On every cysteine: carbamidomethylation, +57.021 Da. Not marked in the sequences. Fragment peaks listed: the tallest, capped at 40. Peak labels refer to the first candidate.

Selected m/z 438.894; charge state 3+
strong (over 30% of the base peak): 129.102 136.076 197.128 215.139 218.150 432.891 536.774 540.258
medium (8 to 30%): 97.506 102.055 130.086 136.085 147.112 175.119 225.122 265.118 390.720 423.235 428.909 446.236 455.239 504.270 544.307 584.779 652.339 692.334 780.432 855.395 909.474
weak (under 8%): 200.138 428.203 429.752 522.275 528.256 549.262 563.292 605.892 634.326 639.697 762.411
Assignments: {"147.112": "y1+", "218.150": "y2+", "652.339": "y5+", "780.432": "y6+", "390.720": "y6++", "909.474": "y7+", "455.239": "y7++", "536.774": "y8++", "549.262": "b8++", "584.779": "b9++", "129.102": "y1-H2O+", "130.086": "y1-NH3+", "200.138": "y2-H2O+", "634.326": "y5-H2O+", "762.411": "y6-H2O+", "446.236": "y7-H2O++", "528.256": "y8-NH3++", "225.122": "b2-H2O+", "540.258": "b8-H2O++", "102.055": "a1+", "215.139": "a2+", "432.891": "precursor-H2O+++", "563.292": "internal KYRD", "136.076": "immonium Y"}
Leading candidate: ELYEKYRDAK, secure
Modified residues: none
Elemental formula: C59H91N15O19
Calculated monoisotopic mass: 1313.6616 Da
Share of listed intensity explained: 74%
Bond coverage: 6 of 9
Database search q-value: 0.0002

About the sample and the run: Species in the dataset: Leishmania tarentolae and Trypanosoma cruzi cruzi. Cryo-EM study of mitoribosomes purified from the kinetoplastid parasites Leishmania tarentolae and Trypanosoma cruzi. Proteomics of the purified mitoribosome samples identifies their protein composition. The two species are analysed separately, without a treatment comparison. Digested with trypsin. Instrument = Q Exactive.